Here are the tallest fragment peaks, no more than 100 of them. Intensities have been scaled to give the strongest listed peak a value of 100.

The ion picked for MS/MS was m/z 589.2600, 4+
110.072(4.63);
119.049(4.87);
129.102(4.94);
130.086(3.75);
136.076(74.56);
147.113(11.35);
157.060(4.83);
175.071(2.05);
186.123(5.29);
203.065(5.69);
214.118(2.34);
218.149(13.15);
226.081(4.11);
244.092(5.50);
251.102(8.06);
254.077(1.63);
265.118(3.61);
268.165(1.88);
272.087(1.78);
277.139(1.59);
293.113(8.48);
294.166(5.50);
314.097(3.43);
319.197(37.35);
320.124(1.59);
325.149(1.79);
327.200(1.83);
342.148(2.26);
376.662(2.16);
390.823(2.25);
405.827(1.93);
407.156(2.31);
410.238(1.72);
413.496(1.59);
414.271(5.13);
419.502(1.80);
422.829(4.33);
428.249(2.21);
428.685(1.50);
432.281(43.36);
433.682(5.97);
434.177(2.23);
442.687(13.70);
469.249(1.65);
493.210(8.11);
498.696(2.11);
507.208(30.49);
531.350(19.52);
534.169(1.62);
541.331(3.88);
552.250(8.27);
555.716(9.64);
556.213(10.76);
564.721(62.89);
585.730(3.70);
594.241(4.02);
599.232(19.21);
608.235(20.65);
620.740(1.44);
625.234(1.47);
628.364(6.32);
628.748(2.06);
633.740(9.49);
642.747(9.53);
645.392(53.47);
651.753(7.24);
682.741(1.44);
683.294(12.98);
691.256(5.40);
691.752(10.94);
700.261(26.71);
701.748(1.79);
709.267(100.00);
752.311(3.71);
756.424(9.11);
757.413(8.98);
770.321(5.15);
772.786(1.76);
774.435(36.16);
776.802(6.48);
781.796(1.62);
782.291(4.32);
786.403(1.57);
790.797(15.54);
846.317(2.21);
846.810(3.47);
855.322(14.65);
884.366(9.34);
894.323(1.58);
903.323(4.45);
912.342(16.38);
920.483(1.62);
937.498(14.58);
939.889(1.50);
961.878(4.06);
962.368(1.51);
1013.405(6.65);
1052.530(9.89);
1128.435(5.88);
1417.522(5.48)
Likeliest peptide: HREEMSNEDSSDYENVLTAK [very strong]
Calculated monoisotopic mass: 2353.0128 Da
Precursor error: -0.8 ppm
Intensity explained: 88%
From protein: Lymphocyte transmembrane adapter 1 (LAX1, Q8IWV1)
Protein positions: 361-380
Organism: Homo sapiens
Precursor neutral mass: 2353.011 Da
Order not shown by the fragments: H1-R2
Fragment ions:
imm. H: 110.07
y1-H2O: 129.10
y1-NH3: 130.09
imm. Y: 136.08
y1: 147.11
internal-SS-H2O: 157.06
internal-SS: 175.07
internal-NV-CO: 186.12
internal-DS: 203.07
internal-NV: 214.12
y2: 218.15
internal-NE-H2O: 226.08
internal-NE: 244.09
internal-YE-CO: 265.12
b2-NH3: 277.14
internal-YE: 293.11
b2: 294.17
y3: 319.20
internal-NVL: 327.20
b5(2+): 342.15
b6-H2O(2+): 376.66
b10(3+): 405.83
internal-YEN: 407.16
y4-H2O: 414.27
internal-NVLT: 428.25
y4: 432.28
b7-H2O(2+): 433.68
b7-NH3(2+): 434.18
b7(2+): 442.69
y8(2+): 469.25
b8-NH3(2+): 498.70
b8(2+): 507.21
y5: 531.35
b4: 552.25
b9-H2O(2+): 555.72
b9-NH3(2+): 556.21
b9(2+): 564.72
b10-H2O(2+): 599.23
b10(2+): 608.24
y6-NH3: 628.36
b11-H2O(2+): 642.75
y6: 645.39
b11(2+): 651.75
b5: 683.29
b12-H2O(2+): 700.26
b12(2+): 709.27
b6-H2O: 752.31
y7-H2O: 756.42
y7-NH3: 757.41
b6: 770.32
y7: 774.44
b13-H2O(2+): 781.80
b13-NH3(2+): 782.29
b13(2+): 790.80
b14-H2O(2+): 846.32
b14-NH3(2+): 846.81
b14(2+): 855.32
b7: 884.37
b15(2+): 912.34
y8: 937.50
b16(2+): 961.88
b8: 1013.41
y9: 1052.53
b9: 1128.44
b12: 1417.52

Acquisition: Species sampled: Homo sapiens. Protein digestion was performed with trypsin. The spectra were recorded with HCD fragmentation.